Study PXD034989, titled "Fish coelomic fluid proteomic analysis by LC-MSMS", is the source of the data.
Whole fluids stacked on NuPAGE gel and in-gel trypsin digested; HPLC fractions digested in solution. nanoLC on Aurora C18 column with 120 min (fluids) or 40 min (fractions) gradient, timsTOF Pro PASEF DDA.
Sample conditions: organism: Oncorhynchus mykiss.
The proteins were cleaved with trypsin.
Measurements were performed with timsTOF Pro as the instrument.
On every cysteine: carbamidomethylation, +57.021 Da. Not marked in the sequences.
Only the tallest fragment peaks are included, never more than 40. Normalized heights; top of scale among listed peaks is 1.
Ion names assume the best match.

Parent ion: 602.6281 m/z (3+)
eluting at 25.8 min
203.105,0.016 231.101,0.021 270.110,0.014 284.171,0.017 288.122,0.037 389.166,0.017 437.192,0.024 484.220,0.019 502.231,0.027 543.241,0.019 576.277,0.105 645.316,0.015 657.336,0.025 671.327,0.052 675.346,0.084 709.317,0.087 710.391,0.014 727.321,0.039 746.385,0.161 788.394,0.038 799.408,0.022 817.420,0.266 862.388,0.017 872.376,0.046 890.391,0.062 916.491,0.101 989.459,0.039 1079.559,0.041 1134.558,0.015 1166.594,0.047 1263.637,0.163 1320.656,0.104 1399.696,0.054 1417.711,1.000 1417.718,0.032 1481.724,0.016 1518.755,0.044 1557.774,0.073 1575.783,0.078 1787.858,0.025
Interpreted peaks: 203.11 -> a2 | 231.10 -> b2 | 270.11 -> b3-H2O | 284.17 -> y2 | 288.12 -> b3 | 389.17 -> b4 | 502.23 -> PGPSY internal | 543.24 -> b6 | 576.28 -> y4 | 657.34 -> y5-H2O | 675.35 -> y5 | 709.32 -> b8-H2O | 727.32 -> b8 | 746.39 -> y6 | 788.39 -> y15^2+ | 799.41 -> y7-H2O | 817.42 -> y7 | 862.39 -> a9 | 872.38 -> b9-H2O | 890.39 -> b9 | 916.49 -> y8 | 989.46 -> b10 | 1079.56 -> y9 | 1166.59 -> y10 | 1263.64 -> y11 | 1320.66 -> y12 | 1399.70 -> y13-H2O | 1417.71 -> y13 | 1518.76 -> y14 | 1557.77 -> y15-H2O | 1575.78 -> y15
Peptide call: TEGTPGPSYVAAVYEHK 0.99
PTMs: none | Elemental formula: C81H120N20O27 | Calculated monoisotopic mass: 1804.8632 Da | Error: -0.4 ppm | Intensity explained: 93% | Bond coverage: 13 of 16 | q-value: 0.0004 | Protein: Biotinidase (LOC110496519, A0A8C7ULC0) | Residues: 28-44 | Precursor neutral mass: 1804.862 Da